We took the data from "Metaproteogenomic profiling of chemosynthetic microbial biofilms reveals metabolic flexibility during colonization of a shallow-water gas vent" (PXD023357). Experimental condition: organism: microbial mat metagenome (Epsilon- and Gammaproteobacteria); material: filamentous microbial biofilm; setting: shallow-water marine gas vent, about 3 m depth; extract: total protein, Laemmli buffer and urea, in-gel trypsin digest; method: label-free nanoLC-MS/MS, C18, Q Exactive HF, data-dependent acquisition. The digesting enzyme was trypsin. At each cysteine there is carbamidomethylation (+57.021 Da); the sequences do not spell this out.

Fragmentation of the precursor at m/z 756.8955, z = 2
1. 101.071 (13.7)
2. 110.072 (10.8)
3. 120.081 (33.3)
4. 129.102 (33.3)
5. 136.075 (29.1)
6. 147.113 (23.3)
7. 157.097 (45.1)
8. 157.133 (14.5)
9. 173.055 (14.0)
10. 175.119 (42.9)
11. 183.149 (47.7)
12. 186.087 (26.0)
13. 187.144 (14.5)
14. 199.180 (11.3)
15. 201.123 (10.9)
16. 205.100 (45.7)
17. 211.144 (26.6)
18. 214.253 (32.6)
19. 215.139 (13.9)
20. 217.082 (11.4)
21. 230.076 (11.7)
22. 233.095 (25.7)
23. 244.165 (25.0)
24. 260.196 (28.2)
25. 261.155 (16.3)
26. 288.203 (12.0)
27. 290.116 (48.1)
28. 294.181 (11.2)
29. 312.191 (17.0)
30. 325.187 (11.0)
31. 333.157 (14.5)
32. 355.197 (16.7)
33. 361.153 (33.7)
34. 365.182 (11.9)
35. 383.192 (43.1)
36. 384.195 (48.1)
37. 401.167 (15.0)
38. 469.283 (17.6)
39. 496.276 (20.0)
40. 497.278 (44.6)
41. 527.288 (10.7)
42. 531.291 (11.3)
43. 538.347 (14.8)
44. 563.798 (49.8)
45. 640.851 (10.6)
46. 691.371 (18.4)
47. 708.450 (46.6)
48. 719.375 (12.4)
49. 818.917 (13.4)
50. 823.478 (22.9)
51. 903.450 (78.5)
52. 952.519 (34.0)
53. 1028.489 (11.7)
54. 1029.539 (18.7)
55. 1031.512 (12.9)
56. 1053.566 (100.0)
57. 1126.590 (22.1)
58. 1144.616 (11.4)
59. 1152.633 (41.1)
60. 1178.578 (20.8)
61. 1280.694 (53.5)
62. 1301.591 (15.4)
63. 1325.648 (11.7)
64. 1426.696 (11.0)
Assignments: 175.12 [y1 +R], 288.20 [y2 +I], 538.35 [y4 +HL], 708.45 [y6 +GL], 823.48 [y7 +D], 952.52 [y8 +E], 1053.57 [y9 +T], 527.29 [y9²⁺], 1152.63 [y10 +V], 1280.69 [y12 +GA], 640.85 [y12²⁺], 233.10 [b2 +TM], 290.12 [b3 +G], 361.15 [b4 +A], 205.10 [a2], 333.16 [a4], 110.07 [immonium H]
Match: TMGAVTEDGLHLIR (99%)
Modifications: none
Theoretical neutral mass: 1511.7766 Da
Intensity explained: 35%
Bonds covered: 10 of 13
Observed mass: 1511.776 Da
Residues the ladder does not order: T1-M2, G9-L10, H11-L12